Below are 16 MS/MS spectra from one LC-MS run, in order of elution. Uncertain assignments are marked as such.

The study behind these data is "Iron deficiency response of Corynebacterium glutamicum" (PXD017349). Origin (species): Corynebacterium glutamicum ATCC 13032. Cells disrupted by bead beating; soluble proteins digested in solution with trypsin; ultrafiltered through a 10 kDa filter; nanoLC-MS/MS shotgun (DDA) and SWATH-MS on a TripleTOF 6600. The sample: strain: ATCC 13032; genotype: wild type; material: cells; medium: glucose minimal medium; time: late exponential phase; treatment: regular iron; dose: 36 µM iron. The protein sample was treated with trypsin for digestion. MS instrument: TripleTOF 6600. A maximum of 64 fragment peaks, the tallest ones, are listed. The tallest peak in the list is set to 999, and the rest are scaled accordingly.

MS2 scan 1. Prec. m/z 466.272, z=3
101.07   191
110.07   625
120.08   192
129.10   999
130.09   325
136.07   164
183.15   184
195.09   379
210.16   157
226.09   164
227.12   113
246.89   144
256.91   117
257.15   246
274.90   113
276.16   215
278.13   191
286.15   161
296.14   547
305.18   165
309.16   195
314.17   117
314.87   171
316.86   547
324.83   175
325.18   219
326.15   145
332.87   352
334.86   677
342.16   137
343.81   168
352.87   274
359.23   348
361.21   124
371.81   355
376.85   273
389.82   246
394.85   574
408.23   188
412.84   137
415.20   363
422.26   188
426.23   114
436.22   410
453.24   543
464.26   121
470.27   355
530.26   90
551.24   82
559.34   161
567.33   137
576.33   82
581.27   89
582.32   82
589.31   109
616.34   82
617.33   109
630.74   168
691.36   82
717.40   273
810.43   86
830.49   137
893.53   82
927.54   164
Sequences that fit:
- KVNQPLTGHFKK | 0.90
Theoretical neutral mass: 1395.7987 Da; Explained intensity: 26%
Interpreted peaks:
559.34 y4
717.40 y6
830.49 y7
927.54 y8
470.27 b4
567.33 b5
129.10 y1-18
576.33 y10-18^2
210.16 b2-18
453.24 b4-17
227.12 b4-17^2
110.07 immonium H
120.08 immonium F

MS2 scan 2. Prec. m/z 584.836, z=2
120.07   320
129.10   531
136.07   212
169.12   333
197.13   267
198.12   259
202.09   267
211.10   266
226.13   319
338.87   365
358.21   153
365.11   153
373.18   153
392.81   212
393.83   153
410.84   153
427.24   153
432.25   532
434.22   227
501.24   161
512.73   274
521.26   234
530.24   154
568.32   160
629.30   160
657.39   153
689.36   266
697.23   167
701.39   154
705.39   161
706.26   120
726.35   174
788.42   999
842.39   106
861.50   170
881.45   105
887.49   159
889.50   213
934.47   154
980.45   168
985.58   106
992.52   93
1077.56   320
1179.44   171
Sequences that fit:
- LAPVVAADGSLR | 0.90
Theoretical neutral mass: 1167.6612 Da; Explained intensity: 21%
Interpreted peaks:
432.25 y4
689.36 y7
788.42 y8
887.49 y9
358.21 y3-17

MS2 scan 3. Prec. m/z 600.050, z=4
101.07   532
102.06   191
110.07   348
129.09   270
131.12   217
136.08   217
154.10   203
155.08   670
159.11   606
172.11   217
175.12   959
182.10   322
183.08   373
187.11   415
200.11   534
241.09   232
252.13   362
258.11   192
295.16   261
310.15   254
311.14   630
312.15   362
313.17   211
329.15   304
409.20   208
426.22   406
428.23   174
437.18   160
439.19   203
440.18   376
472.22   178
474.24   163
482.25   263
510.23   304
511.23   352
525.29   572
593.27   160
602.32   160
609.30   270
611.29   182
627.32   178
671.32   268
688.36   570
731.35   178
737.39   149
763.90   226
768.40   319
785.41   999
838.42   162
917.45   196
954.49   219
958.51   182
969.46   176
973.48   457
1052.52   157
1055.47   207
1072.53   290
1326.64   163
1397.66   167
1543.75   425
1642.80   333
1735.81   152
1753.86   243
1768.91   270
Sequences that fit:
- QAQEAVQVEADRVGMPYVNHR | 0.99
Theoretical neutral mass: 2396.1655 Da; Explained intensity: 56%
Interpreted peaks:
175.12 y1
426.22 y3
525.29 y4
688.36 y5
785.41 y6
973.48 y8
1072.53 y9
1543.75 y13
1642.80 y14
627.32 b6
295.16 y2-17
409.20 y3-17
671.32 y5-17
1326.64 y11-17
1397.66 y12-17
1753.86 y15-17
310.15 b3-18
311.14 b3-17
439.19 b4-18
440.18 b4-17
510.23 b5-18
609.30 b6-18
101.07 a1
172.11 a2
329.15 internal-AQE
428.23 internal-DRVG
472.22 internal-EADR
474.24 internal-PYVN
611.29 internal-PYVNH
102.06 immonium E
110.07 immonium H
136.08 immonium Y

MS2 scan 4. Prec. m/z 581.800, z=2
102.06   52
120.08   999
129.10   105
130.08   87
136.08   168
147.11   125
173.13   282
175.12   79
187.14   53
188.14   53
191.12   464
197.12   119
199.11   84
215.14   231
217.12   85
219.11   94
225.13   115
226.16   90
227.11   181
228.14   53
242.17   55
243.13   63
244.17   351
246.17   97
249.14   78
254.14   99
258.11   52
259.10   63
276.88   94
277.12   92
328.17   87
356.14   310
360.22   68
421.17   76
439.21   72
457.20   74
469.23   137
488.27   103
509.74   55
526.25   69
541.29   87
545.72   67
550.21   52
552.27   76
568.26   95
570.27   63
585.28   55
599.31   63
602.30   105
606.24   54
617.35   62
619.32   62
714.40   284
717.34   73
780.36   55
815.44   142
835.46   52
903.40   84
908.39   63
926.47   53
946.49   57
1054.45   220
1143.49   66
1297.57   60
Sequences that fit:
- AFETPEEIVK | 0.99
Theoretical neutral mass: 1161.5918 Da; Explained intensity: 33%
Interpreted peaks:
147.11 y1
617.35 y5
714.40 y6
815.44 y7
219.11 b2
926.47 y8-18
191.12 a2
356.14 internal-PEE
120.08 immonium F

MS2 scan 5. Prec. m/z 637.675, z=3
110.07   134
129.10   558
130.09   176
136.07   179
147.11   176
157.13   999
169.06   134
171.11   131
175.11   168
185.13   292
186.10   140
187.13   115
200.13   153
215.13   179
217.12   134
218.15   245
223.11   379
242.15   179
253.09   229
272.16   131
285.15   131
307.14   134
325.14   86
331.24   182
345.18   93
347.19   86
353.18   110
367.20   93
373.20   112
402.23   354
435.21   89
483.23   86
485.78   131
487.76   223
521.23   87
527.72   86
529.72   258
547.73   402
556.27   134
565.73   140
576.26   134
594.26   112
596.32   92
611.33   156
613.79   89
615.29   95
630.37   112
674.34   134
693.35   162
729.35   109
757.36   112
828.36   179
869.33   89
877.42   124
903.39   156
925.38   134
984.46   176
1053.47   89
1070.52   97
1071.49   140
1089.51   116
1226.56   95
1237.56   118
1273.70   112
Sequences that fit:
- AIGVGQYQHDVNQVALAK | 0.90
Theoretical neutral mass: 1910.0010 Da; Explained intensity: 24%
Interpreted peaks:
147.11 y1
218.15 y2
331.24 y3
693.35 y12^2
185.13 b2
242.15 b3
157.13 a2
110.07 immonium H
136.07 immonium Y

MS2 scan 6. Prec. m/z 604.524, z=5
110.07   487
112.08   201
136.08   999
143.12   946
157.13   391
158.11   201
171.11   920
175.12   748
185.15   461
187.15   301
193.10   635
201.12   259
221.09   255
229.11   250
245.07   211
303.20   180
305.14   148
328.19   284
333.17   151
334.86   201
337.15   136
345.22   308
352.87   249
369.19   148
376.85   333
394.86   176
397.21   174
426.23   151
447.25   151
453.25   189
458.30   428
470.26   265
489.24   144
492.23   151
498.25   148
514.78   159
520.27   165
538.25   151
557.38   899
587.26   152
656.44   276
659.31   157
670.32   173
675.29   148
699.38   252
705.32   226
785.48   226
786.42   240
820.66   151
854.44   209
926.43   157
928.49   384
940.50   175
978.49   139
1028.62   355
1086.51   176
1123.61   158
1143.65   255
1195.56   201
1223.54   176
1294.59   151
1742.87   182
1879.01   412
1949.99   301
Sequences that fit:
- VAIVGYGSQGHAHSQNLRDSGVEVVIGLR | 0.90
Theoretical neutral mass: 3017.5795 Da; Explained intensity: 48%
Interpreted peaks:
175.12 y1
345.22 y3
458.30 y4
557.38 y5
656.44 y6
785.48 y7
1028.62 y10
1143.65 y11
1879.01 y17
171.11 b2
498.25 b15^3
854.44 b25^3
328.19 y3-17
143.12 a2
193.10 internal-GY-28
221.09 internal-GY
110.07 immonium H
136.08 immonium Y

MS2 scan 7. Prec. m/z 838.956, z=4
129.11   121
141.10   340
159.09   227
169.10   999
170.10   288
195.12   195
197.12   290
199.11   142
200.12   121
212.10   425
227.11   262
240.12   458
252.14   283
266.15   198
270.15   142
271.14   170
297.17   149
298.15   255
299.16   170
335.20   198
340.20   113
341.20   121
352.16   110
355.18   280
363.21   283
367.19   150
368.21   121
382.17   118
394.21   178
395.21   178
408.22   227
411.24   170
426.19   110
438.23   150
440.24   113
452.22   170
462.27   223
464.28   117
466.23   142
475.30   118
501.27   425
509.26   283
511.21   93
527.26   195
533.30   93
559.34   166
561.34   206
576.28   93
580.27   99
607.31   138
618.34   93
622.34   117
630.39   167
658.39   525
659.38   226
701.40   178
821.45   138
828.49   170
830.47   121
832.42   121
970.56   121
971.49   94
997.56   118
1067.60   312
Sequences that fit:
- IGGPAPEAQTPTPPPAPVVPATPAAPAAGAAKPAWK | 0.60
- other | 0.40
Interpreted peaks:
501.27 y4
828.49 y8
970.56 y10
1067.60 y11
159.09 immonium W

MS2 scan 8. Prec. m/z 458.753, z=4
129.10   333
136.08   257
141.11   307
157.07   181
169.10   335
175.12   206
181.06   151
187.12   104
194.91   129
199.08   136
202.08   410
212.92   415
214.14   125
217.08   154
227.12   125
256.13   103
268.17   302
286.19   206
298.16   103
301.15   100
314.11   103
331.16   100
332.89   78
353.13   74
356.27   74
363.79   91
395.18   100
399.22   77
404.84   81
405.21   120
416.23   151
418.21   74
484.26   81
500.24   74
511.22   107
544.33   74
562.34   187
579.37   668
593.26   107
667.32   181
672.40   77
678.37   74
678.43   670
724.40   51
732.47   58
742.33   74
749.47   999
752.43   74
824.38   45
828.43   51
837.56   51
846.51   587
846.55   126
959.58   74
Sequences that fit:
- SNVDTDQIIPAVYLKR | 0.90
Theoretical neutral mass: 1830.9840 Da; Explained intensity: 52%
Interpreted peaks:
175.12 y1
579.37 y4
678.43 y5
749.47 y6
846.51 y7
202.08 b2
301.15 b3
286.19 y2-17
562.34 y4-17
169.10 internal-PA
217.08 internal-DT
268.17 internal-PAV
136.08 immonium Y

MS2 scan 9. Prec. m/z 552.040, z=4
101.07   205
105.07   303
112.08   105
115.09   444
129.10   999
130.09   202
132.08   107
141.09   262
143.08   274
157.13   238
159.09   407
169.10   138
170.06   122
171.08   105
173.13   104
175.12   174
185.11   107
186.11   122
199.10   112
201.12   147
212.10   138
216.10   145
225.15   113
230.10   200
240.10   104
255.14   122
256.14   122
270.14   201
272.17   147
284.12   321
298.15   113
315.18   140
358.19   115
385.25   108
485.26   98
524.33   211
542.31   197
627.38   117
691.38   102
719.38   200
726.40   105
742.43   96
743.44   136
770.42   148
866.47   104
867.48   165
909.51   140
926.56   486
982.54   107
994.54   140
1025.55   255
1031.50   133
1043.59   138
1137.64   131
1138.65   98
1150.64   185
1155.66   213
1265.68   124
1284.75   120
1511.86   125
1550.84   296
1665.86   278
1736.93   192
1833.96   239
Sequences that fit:
- AAAGTPADLATDRKFWTGLSR | 0.99
Theoretical neutral mass: 2204.1338 Da; Explained intensity: 29%
Interpreted peaks:
175.12 y1
719.38 y6
866.47 y7
994.54 y8
1150.64 y9
1265.68 y10
1550.84 y13
1665.86 y14
1736.93 y15
1833.96 y16
143.08 b2
115.09 a2
284.12 internal-PAD
159.09 immonium W

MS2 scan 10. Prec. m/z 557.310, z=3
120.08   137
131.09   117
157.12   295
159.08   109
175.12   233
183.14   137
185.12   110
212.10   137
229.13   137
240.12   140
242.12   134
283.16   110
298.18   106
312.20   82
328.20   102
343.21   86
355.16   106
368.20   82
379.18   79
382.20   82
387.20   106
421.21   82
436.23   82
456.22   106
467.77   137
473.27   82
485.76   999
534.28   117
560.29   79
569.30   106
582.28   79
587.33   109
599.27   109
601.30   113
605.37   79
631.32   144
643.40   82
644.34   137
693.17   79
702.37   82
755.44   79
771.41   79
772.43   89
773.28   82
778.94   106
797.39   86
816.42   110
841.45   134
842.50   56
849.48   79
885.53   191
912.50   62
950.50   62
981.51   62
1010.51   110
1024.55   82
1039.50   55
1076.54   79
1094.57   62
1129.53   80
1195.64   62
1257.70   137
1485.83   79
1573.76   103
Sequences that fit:
- LALDESRIEGIAGGLR | 0.90
Theoretical neutral mass: 1668.9159 Da; Explained intensity: 15%
Interpreted peaks:
175.12 y1
643.40 y7
772.43 y8
885.53 y9
1257.70 y12
1485.83 y14
778.94 y15^2
328.20 y3-17
534.28 b10-17^2

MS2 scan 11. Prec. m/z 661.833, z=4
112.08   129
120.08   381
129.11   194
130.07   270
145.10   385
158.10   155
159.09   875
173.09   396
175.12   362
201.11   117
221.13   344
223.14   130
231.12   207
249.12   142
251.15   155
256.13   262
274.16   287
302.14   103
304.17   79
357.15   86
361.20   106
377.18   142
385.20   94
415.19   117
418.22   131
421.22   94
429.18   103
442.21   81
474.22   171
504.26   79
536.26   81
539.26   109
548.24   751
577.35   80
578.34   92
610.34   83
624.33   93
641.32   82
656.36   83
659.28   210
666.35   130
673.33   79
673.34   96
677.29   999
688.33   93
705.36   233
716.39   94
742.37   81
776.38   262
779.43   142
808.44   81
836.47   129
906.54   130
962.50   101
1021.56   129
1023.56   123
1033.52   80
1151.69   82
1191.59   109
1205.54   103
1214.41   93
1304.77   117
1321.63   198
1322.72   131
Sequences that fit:
- TATFAGIDATKHLIGGQWVEGNSDR | 0.60
- other | 0.40
Interpreted peaks:
175.12 y1
377.18 y3
548.24 y5
677.29 y6
173.09 b2
256.13 b3-18
145.10 a2
249.12 internal-TF
251.15 internal-HL
415.19 internal-WVE
429.18 internal-GGQW
120.08 immonium F
159.09 immonium W

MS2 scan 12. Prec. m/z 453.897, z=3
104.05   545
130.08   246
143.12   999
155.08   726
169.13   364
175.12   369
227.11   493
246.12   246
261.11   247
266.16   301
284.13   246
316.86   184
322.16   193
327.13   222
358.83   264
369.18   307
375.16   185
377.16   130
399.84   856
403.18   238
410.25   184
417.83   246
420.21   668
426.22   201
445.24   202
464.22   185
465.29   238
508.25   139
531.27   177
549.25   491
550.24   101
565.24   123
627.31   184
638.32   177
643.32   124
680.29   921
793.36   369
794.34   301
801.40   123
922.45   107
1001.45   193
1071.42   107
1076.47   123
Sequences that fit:
- GILGPELMENMR | 0.99
Theoretical neutral mass: 1358.6686 Da; Explained intensity: 41%
Interpreted peaks:
175.12 y1
420.21 y3
549.25 y4
680.29 y5
793.36 y6
1076.47 y9
403.18 y3-17
1001.45 y8-18
643.32 y11-17^2
922.45 b9-18
143.12 a2
284.13 internal-GPE
104.05 immonium M

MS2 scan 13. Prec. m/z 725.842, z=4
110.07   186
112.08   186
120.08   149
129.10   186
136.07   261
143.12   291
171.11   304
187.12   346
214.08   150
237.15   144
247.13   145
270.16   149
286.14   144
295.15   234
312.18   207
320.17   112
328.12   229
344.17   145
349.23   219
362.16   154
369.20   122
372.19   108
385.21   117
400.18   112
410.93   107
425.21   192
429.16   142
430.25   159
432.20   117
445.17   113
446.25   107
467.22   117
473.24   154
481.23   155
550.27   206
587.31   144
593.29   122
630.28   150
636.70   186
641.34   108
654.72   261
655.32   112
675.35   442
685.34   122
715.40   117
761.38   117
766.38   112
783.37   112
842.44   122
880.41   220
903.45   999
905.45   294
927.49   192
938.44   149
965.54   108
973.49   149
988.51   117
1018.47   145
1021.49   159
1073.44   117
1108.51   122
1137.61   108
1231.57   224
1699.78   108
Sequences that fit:
- GIDVDDVTHVINYQTPDDPMTYVHR | 0.90
Theoretical neutral mass: 2899.3447 Da; Explained intensity: 30%
Interpreted peaks:
312.18 y2
675.35 y5
903.45 y7
1018.47 y8
171.11 b2
286.14 b3
385.21 b4
295.15 y2-17
143.12 a2
445.17 internal-DPMT
110.07 immonium H
136.07 immonium Y

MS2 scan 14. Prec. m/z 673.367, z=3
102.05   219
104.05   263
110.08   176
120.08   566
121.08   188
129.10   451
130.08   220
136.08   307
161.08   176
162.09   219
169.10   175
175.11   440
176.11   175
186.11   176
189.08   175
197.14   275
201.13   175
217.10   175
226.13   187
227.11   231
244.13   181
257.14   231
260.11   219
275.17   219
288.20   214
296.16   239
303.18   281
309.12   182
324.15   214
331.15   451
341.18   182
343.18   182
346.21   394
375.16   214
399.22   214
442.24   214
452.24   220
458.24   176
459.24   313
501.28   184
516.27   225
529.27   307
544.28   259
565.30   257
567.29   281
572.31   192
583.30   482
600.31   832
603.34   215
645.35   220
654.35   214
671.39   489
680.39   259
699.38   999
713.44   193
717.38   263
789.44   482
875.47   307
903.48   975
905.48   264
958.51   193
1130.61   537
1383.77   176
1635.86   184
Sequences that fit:
- RGESVAVFGLGGVGMAAIAGAK | 0.90
Theoretical neutral mass: 2017.0779 Da; Explained intensity: 42%
Interpreted peaks:
275.17 y3
346.21 y4
789.44 y9
529.27 b5
600.31 b6
699.38 b7
903.48 b9
452.24 b9^2
1130.61 b12
129.10 y1-18
201.13 y2-17
583.30 b6-17
501.28 a5
671.39 a7
102.05 immonium E
104.05 immonium M
120.08 immonium F

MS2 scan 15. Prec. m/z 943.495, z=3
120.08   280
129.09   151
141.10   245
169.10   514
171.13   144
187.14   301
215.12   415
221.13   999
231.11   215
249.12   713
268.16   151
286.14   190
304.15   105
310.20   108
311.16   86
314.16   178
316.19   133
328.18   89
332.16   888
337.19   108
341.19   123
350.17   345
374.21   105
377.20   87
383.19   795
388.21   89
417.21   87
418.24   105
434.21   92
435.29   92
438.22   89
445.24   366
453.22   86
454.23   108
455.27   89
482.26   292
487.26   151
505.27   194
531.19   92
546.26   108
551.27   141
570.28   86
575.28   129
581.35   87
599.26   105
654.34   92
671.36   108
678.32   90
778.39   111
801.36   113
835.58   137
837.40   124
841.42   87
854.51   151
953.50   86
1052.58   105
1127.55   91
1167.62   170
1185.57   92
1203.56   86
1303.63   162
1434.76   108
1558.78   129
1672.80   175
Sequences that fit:
- TFTILPAVDVVNGQAVRLDQGEAGTEK | 0.60
- other | 0.40
Interpreted peaks:
377.20 y3
505.27 y5
1558.78 y15
249.12 b2
350.17 b3
231.11 b2-18
332.16 b3-18
221.13 a2
268.16 internal-PAV
286.14 internal-AVD
383.19 internal-PAVD
482.26 internal-PAVDV
120.08 immonium F

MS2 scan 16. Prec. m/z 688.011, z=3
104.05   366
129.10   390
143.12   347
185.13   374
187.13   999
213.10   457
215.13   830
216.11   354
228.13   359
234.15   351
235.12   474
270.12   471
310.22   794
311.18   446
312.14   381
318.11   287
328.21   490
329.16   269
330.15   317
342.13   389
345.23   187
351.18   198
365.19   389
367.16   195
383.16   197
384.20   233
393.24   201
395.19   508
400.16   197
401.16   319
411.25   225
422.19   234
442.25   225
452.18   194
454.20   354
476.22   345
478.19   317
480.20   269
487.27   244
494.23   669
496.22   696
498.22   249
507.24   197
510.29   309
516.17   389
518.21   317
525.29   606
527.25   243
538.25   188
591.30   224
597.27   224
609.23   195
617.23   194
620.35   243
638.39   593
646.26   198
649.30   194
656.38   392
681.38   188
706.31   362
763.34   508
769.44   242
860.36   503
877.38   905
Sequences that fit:
- LTILNTMADVINGPDEMSK | 0.90
Theoretical neutral mass: 2061.0122 Da; Explained intensity: 28%
Interpreted peaks:
234.15 y2
365.19 y3
494.23 y4
706.31 y6
763.34 y7
877.38 y8
129.10 y1-18
476.22 y4-18
310.22 b3-18
638.39 b6-18
769.44 b7-18
318.11 internal-MAD
342.13 internal-PDE
104.05 immonium M